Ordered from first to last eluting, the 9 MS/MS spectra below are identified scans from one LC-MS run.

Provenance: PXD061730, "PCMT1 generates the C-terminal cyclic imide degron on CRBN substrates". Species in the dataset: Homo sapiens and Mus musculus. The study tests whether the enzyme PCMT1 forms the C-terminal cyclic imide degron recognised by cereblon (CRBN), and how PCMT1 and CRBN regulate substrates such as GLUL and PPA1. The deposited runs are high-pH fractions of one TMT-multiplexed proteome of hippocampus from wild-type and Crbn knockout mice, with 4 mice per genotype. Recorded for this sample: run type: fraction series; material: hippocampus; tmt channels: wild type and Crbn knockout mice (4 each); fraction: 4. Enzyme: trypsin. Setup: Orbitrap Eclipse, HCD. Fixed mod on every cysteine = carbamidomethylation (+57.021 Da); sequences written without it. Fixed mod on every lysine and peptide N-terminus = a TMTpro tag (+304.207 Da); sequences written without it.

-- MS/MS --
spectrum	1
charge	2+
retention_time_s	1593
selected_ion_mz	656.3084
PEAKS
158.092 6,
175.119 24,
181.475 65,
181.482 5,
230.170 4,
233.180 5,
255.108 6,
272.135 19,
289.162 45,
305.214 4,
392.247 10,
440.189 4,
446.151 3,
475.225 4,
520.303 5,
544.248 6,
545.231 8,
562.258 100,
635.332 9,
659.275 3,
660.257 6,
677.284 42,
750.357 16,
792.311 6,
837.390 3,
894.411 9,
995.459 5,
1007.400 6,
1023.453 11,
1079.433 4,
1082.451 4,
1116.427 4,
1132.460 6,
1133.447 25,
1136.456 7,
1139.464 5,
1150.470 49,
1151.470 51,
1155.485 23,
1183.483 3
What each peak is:
  175.119 y1 +R
  289.162 y2 +N
  475.225 y4 +GE
  562.258 y5 +S
  677.284 y6 +D
  792.311 y7 +D
  392.247 b1 +S
  520.303 b2 +Q
  635.332 b3 +D
  750.357 b4 +D
  837.390 b5 +S
  894.411 b6 +G
  1023.453 b7 +E
  158.092 y1-NH3
  272.135 y2-NH3
  544.248 y5-H2O
  545.231 y5-NH3
  659.275 y6-H2O
  660.257 y6-NH3
  995.459 a7
  446.151 QDDS internal
  305.214 whole tag
Sequences that fit: {"SQDDSGENR": "almost certain, 99%"}
Share of listed intensity explained: 56%
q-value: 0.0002

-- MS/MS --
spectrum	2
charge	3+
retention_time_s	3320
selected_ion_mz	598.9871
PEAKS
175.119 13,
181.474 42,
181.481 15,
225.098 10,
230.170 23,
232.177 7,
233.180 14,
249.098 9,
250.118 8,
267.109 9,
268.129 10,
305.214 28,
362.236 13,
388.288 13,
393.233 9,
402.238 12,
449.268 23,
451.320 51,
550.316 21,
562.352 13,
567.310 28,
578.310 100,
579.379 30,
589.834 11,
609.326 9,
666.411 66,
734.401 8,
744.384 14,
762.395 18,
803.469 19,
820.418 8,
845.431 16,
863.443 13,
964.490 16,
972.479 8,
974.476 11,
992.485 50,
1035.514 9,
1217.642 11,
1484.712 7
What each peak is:
  451.320 y1 +K
  579.379 y2 +Q
  666.411 y3 +S
  803.469 y4 +H
  402.238 y4 2+
  1217.642 y8
  609.326 y8 2+
  362.236 b1 +G
  449.268 b2 +S
  578.310 b3 +E
  762.395 b5 +PS
  863.443 b6 +T
  992.485 b7 +E
  562.352 y2-NH3
  393.233 y4-H2O 2+
  744.384 b5-H2O
  845.431 b6-H2O
  974.476 b7-H2O
  550.316 a3
  734.401 a5
  964.490 a7
  225.098 HS internal
  249.098 EH-H2O internal
  267.109 EH internal
  305.214 whole tag
Sequences that fit: {"GSEPSTEHSQK": "almost certain, 99%"}
Share of listed intensity explained: 73%
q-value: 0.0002

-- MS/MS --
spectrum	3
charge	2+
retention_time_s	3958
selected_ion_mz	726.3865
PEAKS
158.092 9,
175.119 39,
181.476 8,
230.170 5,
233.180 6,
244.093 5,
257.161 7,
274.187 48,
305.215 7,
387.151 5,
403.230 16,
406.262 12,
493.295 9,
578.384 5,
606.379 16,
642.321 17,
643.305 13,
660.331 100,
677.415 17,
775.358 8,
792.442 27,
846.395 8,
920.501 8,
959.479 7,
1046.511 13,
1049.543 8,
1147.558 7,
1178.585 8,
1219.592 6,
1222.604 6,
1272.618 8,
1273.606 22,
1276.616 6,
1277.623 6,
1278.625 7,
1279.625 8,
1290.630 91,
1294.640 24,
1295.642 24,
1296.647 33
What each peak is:
  175.119 y1 +R
  274.187 y2 +V
  403.230 y3 +E
  660.331 y5 +QE
  775.358 y6 +D
  846.395 y7 +A
  959.479 y8 +L
  1046.511 y9 +S
  406.262 b1 +T
  493.295 b2 +S
  606.379 b3 +L
  677.415 b4 +A
  792.442 b5 +D
  920.501 b6 +Q
  1049.543 b7 +E
  1178.585 b8 +E
  158.092 y1-NH3
  257.161 y2-NH3
  642.321 y5-H2O
  643.305 y5-NH3
  578.384 a3
  244.093 DQ internal
  387.151 QEE internal
  305.215 whole tag
Sequences that fit: {"TSLADQEEVR": "almost certain, 99%"}
Share of listed intensity explained: 61%
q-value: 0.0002

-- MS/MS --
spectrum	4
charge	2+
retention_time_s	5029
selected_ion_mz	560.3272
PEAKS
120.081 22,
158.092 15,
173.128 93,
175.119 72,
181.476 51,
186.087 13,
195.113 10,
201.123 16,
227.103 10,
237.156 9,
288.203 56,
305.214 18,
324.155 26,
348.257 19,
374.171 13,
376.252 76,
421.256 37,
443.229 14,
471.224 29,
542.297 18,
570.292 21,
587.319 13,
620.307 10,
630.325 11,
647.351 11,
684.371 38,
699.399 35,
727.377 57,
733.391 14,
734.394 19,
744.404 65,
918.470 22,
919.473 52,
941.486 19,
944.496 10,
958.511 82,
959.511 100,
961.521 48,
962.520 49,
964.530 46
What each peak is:
  175.119 y1 +R
  421.256 y3 +FV
  647.351 y5 +PE
  744.404 y6 +P
  376.252 b1 +A
  699.399 b4 +PPE
  158.092 y1-NH3
  630.325 y5-NH3
  727.377 y6-NH3
  348.257 a1
  324.155 PPE internal
  374.171 PEF internal
  471.224 PPEF internal
  570.292 PPEFV internal
  120.081 F immonium
  305.214 whole tag
Sequences that fit: {"APPEFVR": "highly likely, 95%"}
Share of listed intensity explained: 39%
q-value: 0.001

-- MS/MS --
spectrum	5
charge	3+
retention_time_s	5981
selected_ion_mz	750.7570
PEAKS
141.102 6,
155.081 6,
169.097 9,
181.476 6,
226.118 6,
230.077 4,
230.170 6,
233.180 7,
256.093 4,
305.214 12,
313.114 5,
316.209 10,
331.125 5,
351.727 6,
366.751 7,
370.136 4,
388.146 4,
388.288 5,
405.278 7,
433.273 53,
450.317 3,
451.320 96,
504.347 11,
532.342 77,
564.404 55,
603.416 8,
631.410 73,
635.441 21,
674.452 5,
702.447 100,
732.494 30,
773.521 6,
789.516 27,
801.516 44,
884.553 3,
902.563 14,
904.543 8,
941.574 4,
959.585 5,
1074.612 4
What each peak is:
  451.320 y1 +K
  564.404 y2 +L
  635.441 y3 +A
  732.494 y4 +P
  366.751 y4 2+
  789.516 y5 +G
  904.543 y6 +D
  433.273 b1 +Q
  532.342 b2 +V
  631.410 b3 +V
  702.447 b4 +A
  801.516 b5 +V
  902.563 b6 +T
  959.585 b7 +G
  1074.612 b8 +D
  884.553 b6-H2O
  941.574 b7-H2O
  405.278 a1
  504.347 a2
  603.416 a3
  674.452 a4
  773.521 a5
  141.102 PA-CO internal
  155.081 GP internal
  169.097 PA internal
  226.118 GPA internal
  230.077 ND internal
  313.114 TND-H2O internal
  331.125 TND internal
  388.146 DGTN internal
  305.214 whole tag
Sequences that fit: {"QVVAVTGDGTNDGPALK": "almost certain, 99%"}
Share of listed intensity explained: 93%
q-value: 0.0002

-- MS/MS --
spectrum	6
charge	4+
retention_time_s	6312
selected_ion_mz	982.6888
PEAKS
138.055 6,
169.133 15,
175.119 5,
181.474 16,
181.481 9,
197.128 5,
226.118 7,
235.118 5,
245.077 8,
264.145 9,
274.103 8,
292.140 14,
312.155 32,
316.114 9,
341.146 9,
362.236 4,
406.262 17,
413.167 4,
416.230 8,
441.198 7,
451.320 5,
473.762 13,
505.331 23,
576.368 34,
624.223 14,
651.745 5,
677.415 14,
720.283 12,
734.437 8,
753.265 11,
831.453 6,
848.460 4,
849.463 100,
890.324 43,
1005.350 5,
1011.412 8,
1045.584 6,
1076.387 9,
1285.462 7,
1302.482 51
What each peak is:
  175.119 y1 +R
  624.223 y4 +CCE
  753.265 y5 +E
  890.324 y6 +H
  1005.350 y7 +D
  1076.387 y8 +A
  1302.482 y10 +PE
  651.745 y10 2+
  720.283 y17 3+
  406.262 b1 +T
  505.331 b2 +V
  576.368 b3 +A
  677.415 b4 +T
  734.437 b5 +G
  849.463 b6 +D
  1045.584 b8 +PV
  1285.462 y10-NH3
  831.453 b6-H2O
  169.133 PV-CO internal
  197.128 PV internal
  226.118 PQ internal
  235.118 HP internal
  245.077 DE internal
  274.103 TGD internal
  292.140 PGH internal
  312.155 DPV internal
  316.114 DEA internal
  341.146 PQD internal
  413.167 DPEA internal
  441.198 PVDE internal
Sequences that fit: {"TVATGDPVDEAAALPGHPQDTYDPEADHECCER": "highly likely, 90%"}
Share of listed intensity explained: 86%
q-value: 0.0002

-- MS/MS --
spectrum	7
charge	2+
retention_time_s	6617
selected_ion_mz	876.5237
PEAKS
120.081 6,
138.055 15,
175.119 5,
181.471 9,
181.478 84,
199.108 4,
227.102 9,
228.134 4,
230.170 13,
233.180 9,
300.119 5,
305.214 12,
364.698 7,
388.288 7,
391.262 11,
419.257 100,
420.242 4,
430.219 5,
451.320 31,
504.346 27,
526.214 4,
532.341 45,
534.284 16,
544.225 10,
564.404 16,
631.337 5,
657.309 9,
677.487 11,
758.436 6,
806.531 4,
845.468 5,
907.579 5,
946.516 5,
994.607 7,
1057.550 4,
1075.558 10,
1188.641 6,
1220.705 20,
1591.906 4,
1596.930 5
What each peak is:
  451.320 y1 +K
  564.404 y2 +L
  677.487 y3 +I
  806.531 y4 +E
  907.579 y5 +T
  994.607 y6 +S
  1220.705 y8 +PE
  419.257 b1 +N
  532.341 b2 +I
  758.436 b4 +PE
  845.468 b5 +S
  946.516 b6 +T
  1075.558 b7 +E
  1188.641 b8 +I
  1057.550 b7-H2O
  391.262 a1
  504.346 a2
  199.108 PE-CO internal
  227.102 PE internal
  544.225 PESTE internal
  657.309 PESTEI internal
  305.214 whole tag
Sequences that fit: {"NIPESTEILK": "almost certain, 99%"}
Share of listed intensity explained: 64%
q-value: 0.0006

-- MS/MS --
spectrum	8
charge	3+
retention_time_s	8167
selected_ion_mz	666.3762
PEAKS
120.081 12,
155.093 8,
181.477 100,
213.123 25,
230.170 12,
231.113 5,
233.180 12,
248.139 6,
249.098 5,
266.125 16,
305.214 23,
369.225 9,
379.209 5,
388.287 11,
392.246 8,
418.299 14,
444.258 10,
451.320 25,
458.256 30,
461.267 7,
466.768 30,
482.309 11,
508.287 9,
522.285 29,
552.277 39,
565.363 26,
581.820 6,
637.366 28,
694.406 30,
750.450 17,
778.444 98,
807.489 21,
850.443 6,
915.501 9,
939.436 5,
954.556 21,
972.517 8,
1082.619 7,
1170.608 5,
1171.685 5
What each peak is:
  451.320 y1 +K
  565.363 y2 +N
  694.406 y3 +E
  807.489 y4 +I
  954.556 y5 +F
  1082.619 y6 +Q
  392.246 b1 +S
  552.277 b2 +C
  778.444 b4 +LL
  915.501 b5 +H
  458.256 b5 2+
  522.285 b6 2+ +Q
  637.366 a3
  750.450 a4
  266.125 HQ internal
  379.209 LHQ internal
  120.081 F immonium
  305.214 whole tag
Sequences that fit: {"SCLLHQFIENK": "almost certain, 99%"}
Share of listed intensity explained: 59%
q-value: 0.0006

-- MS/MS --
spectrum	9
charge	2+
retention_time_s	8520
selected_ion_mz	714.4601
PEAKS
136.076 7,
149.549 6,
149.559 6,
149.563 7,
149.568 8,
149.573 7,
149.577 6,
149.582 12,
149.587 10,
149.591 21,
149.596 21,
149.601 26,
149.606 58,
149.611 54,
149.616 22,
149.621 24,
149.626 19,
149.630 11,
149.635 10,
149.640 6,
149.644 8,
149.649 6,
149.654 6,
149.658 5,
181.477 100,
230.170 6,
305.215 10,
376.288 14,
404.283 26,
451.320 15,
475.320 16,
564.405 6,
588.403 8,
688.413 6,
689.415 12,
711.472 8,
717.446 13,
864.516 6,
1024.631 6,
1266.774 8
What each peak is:
  451.320 y1 +K
  564.405 y2 +L
  711.472 y3 +F
  1024.631 y6 +ALE
  404.283 b1 +V
  475.320 b2 +A
  588.403 b3 +L
  717.446 b4 +E
  864.516 b5 +F
  376.288 a1
  305.215 whole tag
Sequences that fit: {"VALEFLK": "almost certain, 99%"}
Share of listed intensity explained: 20%
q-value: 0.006